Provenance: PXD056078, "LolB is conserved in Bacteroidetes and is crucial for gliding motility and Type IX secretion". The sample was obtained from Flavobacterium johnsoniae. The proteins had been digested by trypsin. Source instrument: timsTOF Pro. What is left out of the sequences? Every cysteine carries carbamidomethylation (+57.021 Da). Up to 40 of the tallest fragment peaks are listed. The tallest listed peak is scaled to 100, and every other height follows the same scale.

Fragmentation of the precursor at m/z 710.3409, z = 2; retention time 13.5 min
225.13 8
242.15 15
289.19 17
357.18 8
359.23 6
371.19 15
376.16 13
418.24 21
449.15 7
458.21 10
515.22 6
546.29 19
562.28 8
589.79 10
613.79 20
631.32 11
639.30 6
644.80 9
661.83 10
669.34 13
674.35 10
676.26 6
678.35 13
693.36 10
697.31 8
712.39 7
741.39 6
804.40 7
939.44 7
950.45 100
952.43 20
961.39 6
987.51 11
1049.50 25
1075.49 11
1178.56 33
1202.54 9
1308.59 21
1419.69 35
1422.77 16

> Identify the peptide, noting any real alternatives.
LQEVM(ox)EQQEAAK
Confidence in the match: 0.99

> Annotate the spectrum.
b2-NH3 225.13; b2 242.15; y3 289.19; int(QEV) 357.18; b3 371.19; int(EQQE) 515.22; y5 546.29; y11-H2O(2+) 644.80; y6 674.35; precursor-CH4SO(2+) 678.35; y8 950.45; y9 1049.50; y10 1178.56; b10 1202.54; precursor 1419.69

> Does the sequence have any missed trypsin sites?
No site was missed.